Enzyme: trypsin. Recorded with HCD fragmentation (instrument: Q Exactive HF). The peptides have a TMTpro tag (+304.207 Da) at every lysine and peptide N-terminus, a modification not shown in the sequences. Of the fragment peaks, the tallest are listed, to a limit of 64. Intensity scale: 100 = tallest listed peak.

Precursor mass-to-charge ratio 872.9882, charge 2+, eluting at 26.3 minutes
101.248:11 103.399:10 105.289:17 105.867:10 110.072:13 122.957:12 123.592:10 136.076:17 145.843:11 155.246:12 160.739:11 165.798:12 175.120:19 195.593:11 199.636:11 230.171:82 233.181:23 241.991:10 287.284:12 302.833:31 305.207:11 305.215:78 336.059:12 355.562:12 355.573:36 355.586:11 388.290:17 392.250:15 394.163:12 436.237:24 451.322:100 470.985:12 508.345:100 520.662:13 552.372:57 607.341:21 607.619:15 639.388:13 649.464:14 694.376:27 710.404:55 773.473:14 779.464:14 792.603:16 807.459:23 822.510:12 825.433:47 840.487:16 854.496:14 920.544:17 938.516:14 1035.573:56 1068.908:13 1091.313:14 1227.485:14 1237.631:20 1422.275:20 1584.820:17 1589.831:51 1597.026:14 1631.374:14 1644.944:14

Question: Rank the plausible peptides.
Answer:
#1 SSQSLLDSDGK [0.99]

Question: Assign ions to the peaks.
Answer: 305.215 [intact tag], 392.250 [b1+], 451.322 [y1+], 508.345 [y2+], 607.341 [b3+], 694.376 [b4+], 710.404 [y4+], 779.464 [a5+], 807.459 [b5+], 825.433 [y5+], 920.544 [b6+], 938.516 [y6+], 1035.573 [b7+], 1237.631 [b9+]

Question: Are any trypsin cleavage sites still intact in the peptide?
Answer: No.